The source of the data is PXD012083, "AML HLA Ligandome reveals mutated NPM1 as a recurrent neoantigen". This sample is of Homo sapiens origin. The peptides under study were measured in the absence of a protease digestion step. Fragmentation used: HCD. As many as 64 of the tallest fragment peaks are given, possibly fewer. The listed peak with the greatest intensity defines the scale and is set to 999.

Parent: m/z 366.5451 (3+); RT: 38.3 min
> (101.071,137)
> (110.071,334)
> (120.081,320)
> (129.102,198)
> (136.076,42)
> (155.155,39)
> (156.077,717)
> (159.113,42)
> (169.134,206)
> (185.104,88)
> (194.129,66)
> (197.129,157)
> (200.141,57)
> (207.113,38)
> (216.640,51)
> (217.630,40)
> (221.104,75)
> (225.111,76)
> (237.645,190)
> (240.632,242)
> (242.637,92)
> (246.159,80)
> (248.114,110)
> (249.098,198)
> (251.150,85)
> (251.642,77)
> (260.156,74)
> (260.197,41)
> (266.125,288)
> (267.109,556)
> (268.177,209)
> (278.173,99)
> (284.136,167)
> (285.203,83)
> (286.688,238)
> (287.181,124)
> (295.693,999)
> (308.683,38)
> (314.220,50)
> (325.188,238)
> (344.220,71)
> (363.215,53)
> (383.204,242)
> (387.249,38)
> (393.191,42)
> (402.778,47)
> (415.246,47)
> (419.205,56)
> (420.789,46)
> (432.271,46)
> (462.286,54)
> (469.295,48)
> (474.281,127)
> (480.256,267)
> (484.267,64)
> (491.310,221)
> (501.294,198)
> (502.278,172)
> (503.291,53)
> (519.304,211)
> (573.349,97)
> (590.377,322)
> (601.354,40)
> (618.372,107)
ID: KRFSVPVQH - confident
Formula: C50H80N16O12; Theoretical neutral mass: 1096.6142 Da; Bond coverage: 7 of 8; Protein match: Copine-1 (CPNE1, Q99829); Order not shown by the fragments: K1-R2
Marked peaks: y1 at 156.077; y2 at 284.136; y3 at 383.204; y4 at 480.256; y4^2 at 240.632; b2 at 285.203; b3 at 432.271; b3^2 at 216.640; b4 at 519.304; b4^2 at 260.156; b5 at 618.372; y2-H2O at 266.125; y2-NH3 at 267.109; b2-NH3 at 268.177; b3-NH3 at 415.246; b4-H2O at 501.294; b4-NH3 at 502.278; b4-H2O^2 at 251.150; b4-NH3^2 at 251.642; a4 at 491.310; a5 at 590.377; int(VP-CO) at 169.134; int(VP) at 197.129; int(PVQ) at 325.188; imm. Q at 101.071; imm. H at 110.071; imm. F at 120.081